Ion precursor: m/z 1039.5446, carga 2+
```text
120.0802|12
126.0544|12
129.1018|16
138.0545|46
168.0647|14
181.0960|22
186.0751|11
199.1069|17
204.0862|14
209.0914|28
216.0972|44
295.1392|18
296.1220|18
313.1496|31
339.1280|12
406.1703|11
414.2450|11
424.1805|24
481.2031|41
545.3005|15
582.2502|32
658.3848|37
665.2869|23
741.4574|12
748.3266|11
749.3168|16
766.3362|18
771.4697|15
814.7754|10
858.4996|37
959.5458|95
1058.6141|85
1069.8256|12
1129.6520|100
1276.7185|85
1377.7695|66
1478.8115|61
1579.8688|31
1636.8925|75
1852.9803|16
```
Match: EPSQGTTTFAVTSILRVAAE, 99%
Modifications: none | Theoretical neutral mass: 2077.0691 Da | Precursor error: +2.6 ppm | Protein match: Immunoglobulin heavy constant alpha 1 (IGHA1, P01876) | Position in protein: 284-303 | Protein's organism: Homo sapiens
Peak annotations: 120.0802 [F immonium], 199.1069 [a2], 209.0914 [b2-18], 216.0972 [int(SQ)], 295.1392 [int(PSQ-18)], 296.1220 [b3-18], 313.1496 [int(PSQ)], 424.1805 [b4-18], 481.2031 [b5-18], 545.3005 [y5], 582.2502 [b6-18], 658.3848 [y6], 771.4697 [y7], 858.4996 [y8], 959.5458 [y9], 1058.6141 [y10], 1129.6520 [y11], 1276.7185 [y12], 1377.7695 [y13], 1478.8115 [y14], 1579.8688 [y15], 1636.8925 [y16]

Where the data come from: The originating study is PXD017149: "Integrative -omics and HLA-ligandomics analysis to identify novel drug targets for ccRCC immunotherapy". The sample was taken from Homo sapiens. The sample: material: tumor tissue; clinical group: clear cell renal cell carcinoma; extract: HLA class II peptides (Tü39 and L243 immunoprecipitation). Digestion: none; peptides measured without protease treatment. For these measurements the instrument was LTQ Orbitrap and fragmentation was done by HCD.